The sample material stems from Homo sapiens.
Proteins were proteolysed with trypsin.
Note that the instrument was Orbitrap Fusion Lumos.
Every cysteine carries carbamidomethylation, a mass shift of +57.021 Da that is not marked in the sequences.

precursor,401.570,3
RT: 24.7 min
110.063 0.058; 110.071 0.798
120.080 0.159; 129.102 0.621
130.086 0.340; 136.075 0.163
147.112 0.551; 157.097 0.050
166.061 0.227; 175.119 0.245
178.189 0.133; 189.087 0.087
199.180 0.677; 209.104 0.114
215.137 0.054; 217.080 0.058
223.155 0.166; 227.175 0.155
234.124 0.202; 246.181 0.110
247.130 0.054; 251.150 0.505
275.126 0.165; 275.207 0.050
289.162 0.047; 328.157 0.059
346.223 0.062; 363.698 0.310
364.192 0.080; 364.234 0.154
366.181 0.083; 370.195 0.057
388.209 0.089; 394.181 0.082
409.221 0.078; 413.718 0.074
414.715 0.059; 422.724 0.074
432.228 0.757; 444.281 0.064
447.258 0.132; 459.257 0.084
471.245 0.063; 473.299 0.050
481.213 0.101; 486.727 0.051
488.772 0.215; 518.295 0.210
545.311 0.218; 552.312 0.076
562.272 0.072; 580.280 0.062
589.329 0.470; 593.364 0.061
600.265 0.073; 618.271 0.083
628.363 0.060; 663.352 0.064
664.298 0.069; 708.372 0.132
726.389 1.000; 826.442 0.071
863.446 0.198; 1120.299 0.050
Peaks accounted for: [(147.112, "y1"), (246.181, "y2"), (447.258, "y4"), (518.295, "y5"), (589.329, "y6"), (726.389, "y7"), (363.698, "y7^2"), (863.446, "y8"), (432.228, "y8^2"), (488.772, "y9^2"), (545.311, "y10^2"), (227.175, "b2"), (129.102, "y1-H2O"), (130.086, "y1-NH3"), (708.372, "y7-H2O"), (199.180, "a2"), (209.104, "HA internal"), (223.155, "LH-CO internal"), (247.130, "HH-CO internal"), (251.150, "LH internal"), (275.126, "HH internal"), (364.234, "LLH internal"), (388.209, "LHH internal"), (394.181, "HAAN internal"), (110.071, "H immonium")]
First choice: ILLHHAANSVK
Probability: 0.99
Also possible: -
Theoretical neutral mass: 1201.6931 Da; Explained intensity: 71%; Cleavages seen: 9 of 10; Source protein: Succinate-semialdehyde dehydrogenase, mitochondrial (ALDH5A1, P51649); Protein positions: 291-301; Stretches of unproven order: N8-S9